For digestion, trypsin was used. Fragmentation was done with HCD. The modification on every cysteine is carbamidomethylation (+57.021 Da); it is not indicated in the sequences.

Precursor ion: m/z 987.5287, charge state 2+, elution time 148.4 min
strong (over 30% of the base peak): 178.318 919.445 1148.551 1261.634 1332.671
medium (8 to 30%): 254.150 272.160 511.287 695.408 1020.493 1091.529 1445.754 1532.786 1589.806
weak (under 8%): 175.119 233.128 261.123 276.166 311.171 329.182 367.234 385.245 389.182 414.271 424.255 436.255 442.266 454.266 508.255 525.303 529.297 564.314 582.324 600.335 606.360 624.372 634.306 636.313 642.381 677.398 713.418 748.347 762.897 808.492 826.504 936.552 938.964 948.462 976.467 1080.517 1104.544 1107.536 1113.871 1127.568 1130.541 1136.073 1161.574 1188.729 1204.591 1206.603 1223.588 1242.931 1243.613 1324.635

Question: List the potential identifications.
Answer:
* GLTLGSLALGATPWQTMTR (prob. 99%)

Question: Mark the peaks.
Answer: {"1148.55": "y10", "1332.67": "y12", "1261.63": "y11", "919.45": "y7", "1020.49": "y8", "1091.53": "y9", "1589.81": "y15", "695.41": "b8-H2O", "1445.75": "y13", "254.15": "b3-H2O", "272.16": "b3", "1532.79": "y14", "511.29": "b6-H2O", "713.42": "b8", "624.37": "b7-H2O", "808.49": "b9-H2O", "329.18": "int. GSLA", "424.26": "b5-H2O", "367.23": "b4-H2O", "1130.54": "y10-H2O", "175.12": "y1", "442.27": "b5", "508.26": "y4", "636.31": "y5", "414.27": "a5", "1243.61": "y11-H2O", "529.30": "b6", "826.50": "b9", "385.25": "b4", "642.38": "b7", "936.55": "b11-H2O", "276.17": "y2"}

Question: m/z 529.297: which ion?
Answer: Assignment for m/z 529.297: b6, i.e. the first 6 residues (GLTLGS), charge 1+.

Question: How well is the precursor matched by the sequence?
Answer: theoretical_mz=987.5275; error=+1.2 ppm.

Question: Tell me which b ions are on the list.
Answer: b3, b4, b5, b6, b7, b8 and b9.